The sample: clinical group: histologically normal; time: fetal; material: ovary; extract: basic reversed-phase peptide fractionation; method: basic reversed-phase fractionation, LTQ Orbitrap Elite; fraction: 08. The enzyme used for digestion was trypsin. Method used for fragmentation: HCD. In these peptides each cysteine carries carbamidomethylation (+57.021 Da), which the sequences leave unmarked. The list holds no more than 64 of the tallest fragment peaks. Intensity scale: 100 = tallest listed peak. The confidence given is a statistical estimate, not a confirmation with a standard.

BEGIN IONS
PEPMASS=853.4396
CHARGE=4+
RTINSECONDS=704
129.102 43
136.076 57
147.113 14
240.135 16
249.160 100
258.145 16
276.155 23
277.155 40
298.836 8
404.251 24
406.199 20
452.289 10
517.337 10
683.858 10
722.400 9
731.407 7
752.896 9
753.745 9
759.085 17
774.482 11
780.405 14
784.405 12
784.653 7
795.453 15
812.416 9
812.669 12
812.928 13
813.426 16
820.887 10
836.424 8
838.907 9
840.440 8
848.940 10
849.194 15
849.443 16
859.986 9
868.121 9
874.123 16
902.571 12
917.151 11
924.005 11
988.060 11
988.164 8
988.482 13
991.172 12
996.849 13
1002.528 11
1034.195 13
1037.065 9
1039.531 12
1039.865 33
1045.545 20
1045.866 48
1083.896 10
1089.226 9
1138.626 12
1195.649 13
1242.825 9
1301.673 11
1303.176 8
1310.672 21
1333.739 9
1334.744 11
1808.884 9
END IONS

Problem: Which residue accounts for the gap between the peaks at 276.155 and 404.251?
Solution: The match is lysine (K): gap 128.096, residue mass 128.095.

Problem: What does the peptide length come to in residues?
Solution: Residues: 28.

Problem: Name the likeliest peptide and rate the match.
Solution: YLEEQKTEN[Deamidated]GKDKEQKQTNTDKEKIKEK (confidence 95%)

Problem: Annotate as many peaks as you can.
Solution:
  129.102 y1-H2O
  136.076 imm(Y)
  147.113 y1
  249.160 a2
  258.145 y2-H2O
  276.155 y2
  277.155 b2
  404.251 y3
  406.199 b3
  517.337 y4
  722.400 y12-H2O++
  731.407 y12++
  759.085 y19+++
  774.482 y6
  784.405 y26++++
  784.653 y26++++ isotope
  795.453 y13++
  838.907 b14-NH3++
  840.440 y21+++
  848.940 p-H2O++++
  849.194 p-NH3++++
  849.443 p-NH3++++ isotope
  874.123 y22+++
  902.571 y7
  924.005 y15++
  988.060 y16++
  1002.528 y25+++
  1037.065 y17-NH3++
  1039.531 b17++
  1045.545 y17++
  1045.866 b26+++
  1195.649 y20++
  1301.673 y22-H2O++
  1310.672 y22++
  1333.739 y11
  1334.744 y11 isotope